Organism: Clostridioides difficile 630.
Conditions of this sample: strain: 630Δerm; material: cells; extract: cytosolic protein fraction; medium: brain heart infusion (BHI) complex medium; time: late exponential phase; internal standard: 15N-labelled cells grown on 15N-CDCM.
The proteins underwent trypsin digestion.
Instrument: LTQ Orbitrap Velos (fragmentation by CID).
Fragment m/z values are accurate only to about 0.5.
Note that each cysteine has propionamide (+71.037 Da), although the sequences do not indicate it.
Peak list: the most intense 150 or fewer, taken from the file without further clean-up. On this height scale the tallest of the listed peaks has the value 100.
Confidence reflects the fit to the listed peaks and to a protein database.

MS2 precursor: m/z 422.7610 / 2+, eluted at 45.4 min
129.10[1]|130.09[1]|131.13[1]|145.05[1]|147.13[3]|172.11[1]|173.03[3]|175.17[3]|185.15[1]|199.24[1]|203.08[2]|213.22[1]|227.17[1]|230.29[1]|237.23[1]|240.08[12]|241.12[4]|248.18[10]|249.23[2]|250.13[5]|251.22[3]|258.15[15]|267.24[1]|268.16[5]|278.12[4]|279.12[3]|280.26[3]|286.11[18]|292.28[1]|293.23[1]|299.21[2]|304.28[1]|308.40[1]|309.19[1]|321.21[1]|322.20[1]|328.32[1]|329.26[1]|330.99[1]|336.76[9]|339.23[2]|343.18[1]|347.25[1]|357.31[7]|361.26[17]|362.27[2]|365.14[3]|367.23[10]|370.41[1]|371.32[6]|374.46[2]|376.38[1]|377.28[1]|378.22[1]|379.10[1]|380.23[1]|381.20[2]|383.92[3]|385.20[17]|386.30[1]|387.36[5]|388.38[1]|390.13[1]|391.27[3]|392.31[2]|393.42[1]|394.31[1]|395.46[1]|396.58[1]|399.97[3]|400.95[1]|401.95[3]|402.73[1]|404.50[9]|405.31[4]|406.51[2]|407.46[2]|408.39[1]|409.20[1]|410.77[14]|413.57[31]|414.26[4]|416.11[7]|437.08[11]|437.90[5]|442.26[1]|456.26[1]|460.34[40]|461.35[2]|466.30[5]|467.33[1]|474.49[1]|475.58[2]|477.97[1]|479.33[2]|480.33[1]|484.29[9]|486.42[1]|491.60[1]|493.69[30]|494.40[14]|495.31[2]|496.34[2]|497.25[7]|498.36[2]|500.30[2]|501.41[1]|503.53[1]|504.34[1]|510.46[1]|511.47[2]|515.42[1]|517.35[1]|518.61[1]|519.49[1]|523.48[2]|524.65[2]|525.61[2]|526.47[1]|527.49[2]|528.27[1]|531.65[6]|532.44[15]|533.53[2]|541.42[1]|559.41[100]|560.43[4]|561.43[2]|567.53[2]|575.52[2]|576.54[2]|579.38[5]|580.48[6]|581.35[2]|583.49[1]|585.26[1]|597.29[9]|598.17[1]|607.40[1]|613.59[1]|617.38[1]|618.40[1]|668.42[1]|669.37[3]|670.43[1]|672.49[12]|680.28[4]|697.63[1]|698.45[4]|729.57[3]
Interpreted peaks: 147.13: y1 | 248.18: y2 | 361.26: y3 | 460.34: y4 | 559.41: y5 | 280.26: y5++ | 672.49: y6 | 336.76: y6++ | 729.57: y7 | 173.03: b2 | 286.11: b3 | 385.20: b4 | 484.29: b5 | 597.29: b6 | 698.45: b7 | 268.16: b3-H2O | 367.23: b4-H2O | 466.30: b5-H2O | 579.38: b6-H2O | 258.15: a3 | 413.57: precursor-H2O++ | 362.27: y3 isotope | 386.30: b4 isotope | 461.35: y4 isotope | 467.33: b5-H2O isotope | 560.43: y5 isotope | 598.17: b6 isotope
Top candidate: N(+0.98)GIVVLTK [0.99]
Theoretical neutral mass: 843.5066 Da; Error: +1.0 ppm; Share of listed intensity explained: 51%; Cleavages seen: 7 of 7; From protein: Selenocysteine-specific elongation factor (selB, Q182I0); Measured neutral mass: 843.507 Da; Stretches of unproven order: none